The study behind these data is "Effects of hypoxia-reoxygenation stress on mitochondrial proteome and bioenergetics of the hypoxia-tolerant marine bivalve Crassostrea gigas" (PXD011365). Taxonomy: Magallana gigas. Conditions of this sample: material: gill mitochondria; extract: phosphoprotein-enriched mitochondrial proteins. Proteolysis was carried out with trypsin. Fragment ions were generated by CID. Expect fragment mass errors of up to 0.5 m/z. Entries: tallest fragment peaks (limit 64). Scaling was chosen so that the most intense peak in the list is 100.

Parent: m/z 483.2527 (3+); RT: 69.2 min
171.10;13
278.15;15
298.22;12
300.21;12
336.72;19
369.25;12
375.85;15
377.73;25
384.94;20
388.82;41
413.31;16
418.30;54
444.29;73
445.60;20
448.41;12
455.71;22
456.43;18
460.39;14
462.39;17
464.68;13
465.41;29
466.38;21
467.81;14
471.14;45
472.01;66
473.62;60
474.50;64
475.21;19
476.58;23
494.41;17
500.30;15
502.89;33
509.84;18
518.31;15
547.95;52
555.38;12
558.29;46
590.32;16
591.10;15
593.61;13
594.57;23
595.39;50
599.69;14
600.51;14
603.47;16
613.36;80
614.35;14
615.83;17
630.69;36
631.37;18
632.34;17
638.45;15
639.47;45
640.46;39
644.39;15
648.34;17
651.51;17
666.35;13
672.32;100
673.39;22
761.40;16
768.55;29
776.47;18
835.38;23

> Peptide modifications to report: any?
No.

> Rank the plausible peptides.
VAEISLYNNPEAK (0.99)

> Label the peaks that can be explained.
672.32 [y6], 613.36 [b6], 444.29 [y4], 474.50 [y8^2], 418.30 [y7^2], 558.29 [y5], 639.47 [y11^2], 388.82 [b7^2], 502.89 [b9^2], 835.38 [y7], 673.39 [y6 13C], 336.72 [y6^2], 776.47 [b7], 615.83 [b11^2], 651.51 [b12^2], 413.31 [b4], 500.30 [b5], 518.31 [y9^2], 614.35 [b6 13C], 171.10 [b2], 300.21 [b3]

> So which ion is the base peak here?
It is y6 at m/z 672.32: the last 6 residues (NNPEAK), charge 1+.

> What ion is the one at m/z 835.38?
The peak at m/z 835.38 comes from y7, that is, the last 7 residues (YNNPEAK), charge 1+.